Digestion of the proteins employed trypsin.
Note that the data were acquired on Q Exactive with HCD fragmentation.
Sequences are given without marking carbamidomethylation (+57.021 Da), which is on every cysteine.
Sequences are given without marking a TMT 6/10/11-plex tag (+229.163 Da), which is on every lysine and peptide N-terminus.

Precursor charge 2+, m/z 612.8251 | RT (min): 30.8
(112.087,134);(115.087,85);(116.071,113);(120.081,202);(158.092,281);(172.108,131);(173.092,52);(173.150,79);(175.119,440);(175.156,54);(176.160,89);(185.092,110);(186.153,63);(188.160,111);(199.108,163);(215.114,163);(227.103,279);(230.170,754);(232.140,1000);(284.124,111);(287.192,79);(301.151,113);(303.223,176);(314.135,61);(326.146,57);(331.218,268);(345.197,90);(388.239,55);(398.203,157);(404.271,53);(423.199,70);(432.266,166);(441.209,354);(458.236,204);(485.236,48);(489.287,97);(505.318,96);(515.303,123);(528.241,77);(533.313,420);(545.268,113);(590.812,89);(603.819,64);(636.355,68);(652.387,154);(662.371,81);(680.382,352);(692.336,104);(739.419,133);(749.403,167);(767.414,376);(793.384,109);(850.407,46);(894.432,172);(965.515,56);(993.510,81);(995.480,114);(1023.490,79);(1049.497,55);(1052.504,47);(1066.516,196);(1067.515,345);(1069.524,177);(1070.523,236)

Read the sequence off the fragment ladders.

Converting the precursor at m/z 612.8251 (2+) to neutral mass gives 1223.636 Da.

Reading from the C-terminal end, the y series starts at water plus a proton (19.018):
y1 175.119: +156.101 = R
y2 232.140: +57.021 = G
y4 458.236: +226.096 = possibly E + P
y5 545.268: +87.032 = S
y6 692.336: +147.068 = F
y7 793.384: +101.048 = T
y8 894.432: +101.048 = T
The whole peptide (MH+) lies 330.21 above the last y ion, matching T with the terminal +229.16

The b ladder begins at 1.007 (a proton) and is read from the N-terminus:
b1 331.218: +330.211 = T with the terminal +229.16
b2 432.266: +101.048 = T
b3 533.313: +101.047 = T
b4 680.382: +147.069 = F
b5 767.414: +87.032 = S
b7 993.510: +226.096 = possibly E + P
Delta mass, final b ion to full peptide (MH+ minus water): 213.12 = possibly G + R, or N + V

Combined: TTTFS[gap 226.096]GR. These steps give only the mass of each gap.

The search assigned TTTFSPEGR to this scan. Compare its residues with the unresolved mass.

226.096: PE, 226.095 by calculation
Total: 1223.635 Da calculated, 1223.636 Da from the precursor.

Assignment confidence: confident, 99%
Ion assignments:
| m/z | ion |
|---|---|
| 175.119 | y1 |
| 232.140 | y2 |
| 458.236 | y4 |
| 545.268 | y5 |
| 692.336 | y6 |
| 793.384 | y7 |
| 894.432 | y8 |
| 331.218 | b1 |
| 432.266 | b2 |
| 533.313 | b3 |
| 680.382 | b4 |
| 767.414 | b5 |
| 993.510 | b7 |
| 158.092 | y1-NH3 |
| 215.114 | y2-NH3 |
| 441.209 | y4-NH3 |
| 528.241 | y5-NH3 |
| 515.303 | b3-H2O |
| 662.371 | b4-H2O |
| 749.403 | b5-H2O |
| 303.223 | a1 |
| 404.271 | a2 |
| 505.318 | a3 |
| 652.387 | a4 |
| 739.419 | a5 |
| 965.515 | a7 |
| 603.819 | precursor-H2O++ |
| 185.092 | internal SP |
| 199.108 | internal PE-CO |
| 227.103 | internal PE |
| 284.124 | internal PEG |
| 314.135 | internal SPE |
| 112.087 | R-NH3 immonium |
| 120.081 | F immonium |
| 230.170 | cleaved tag |